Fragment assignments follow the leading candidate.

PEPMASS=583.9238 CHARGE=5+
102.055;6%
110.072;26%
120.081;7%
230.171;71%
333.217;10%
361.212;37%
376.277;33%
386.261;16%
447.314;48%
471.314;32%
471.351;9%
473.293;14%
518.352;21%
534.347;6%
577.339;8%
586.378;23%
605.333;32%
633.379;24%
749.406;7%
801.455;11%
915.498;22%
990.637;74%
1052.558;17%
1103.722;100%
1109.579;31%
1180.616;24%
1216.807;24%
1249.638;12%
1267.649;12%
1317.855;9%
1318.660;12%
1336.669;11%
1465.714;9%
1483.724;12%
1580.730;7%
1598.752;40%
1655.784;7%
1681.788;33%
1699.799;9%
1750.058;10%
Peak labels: y_1 at 376.28 | y_2 at 447.31 | y_3 at 518.35 | y_4 at 633.38 | y_5 at 990.64 | y_6 at 1103.72 | y_7 at 1216.81 | y_8 at 1317.86 | b_1 at 361.21 | b_3 at 605.33 | b_5 at 801.46 | b_6 at 915.50 | b_7 at 1052.56 | b_8 at 1109.58 | b_9 at 1180.62 | b_10 at 1267.65 | b_12 at 1483.72 | b_13 at 1598.75 | b_14 at 1699.80 | b_10-H2O at 1249.64 | b_11-H2O at 1336.67 | b_12-H2O at 1465.71 | b_13-H2O at 1580.73 | b_14-H2O at 1681.79 | a_1 at 333.22 | a_3 at 577.34 | int LK[TMT6plex] at 471.35 | int K[TMT6plex]D at 473.29 | int LK[TMT6plex]D at 586.38 | E immonium at 102.06 | H immonium at 110.07 | F immonium at 120.08 | tag ion at 230.17
Proposed sequence: [TMT6plex]-MPFPVNHGASSEDTLLK[TMT6plex]DAAK[TMT6plex] (confidence 99%)
Modifications: a TMT 6/10/11-plex tag on the N-terminus, a TMT 6/10/11-plex tag on K17 and a TMT 6/10/11-plex tag on K21
Calculated monoisotopic mass: 2914.5831 Da
Cleavages seen: 17 of 20
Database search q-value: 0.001
Species: Homo sapiens
Precursor neutral mass: 2914.583 Da
Residues the ladder does not order: P2-F3, P4-V5, S11-E12

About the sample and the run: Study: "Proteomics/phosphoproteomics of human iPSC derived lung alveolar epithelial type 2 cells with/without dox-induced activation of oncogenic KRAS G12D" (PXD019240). Derived from Homo sapiens. Experimental condition: strain: iPSC line with NKX2-1 GFP and SFTPC tdTomato reporters; material: iPSC-derived alveolar epithelial type 2 cells; genotype: doxycycline-inducible KRAS G12D in AAVS1; extract: whole proteome; tmt mix: doxycycline vs vehicle. Digested with trypsin. The data come from Q Exactive HF-X. Fragments with a clear isotope pattern were recalculated as singly charged ions.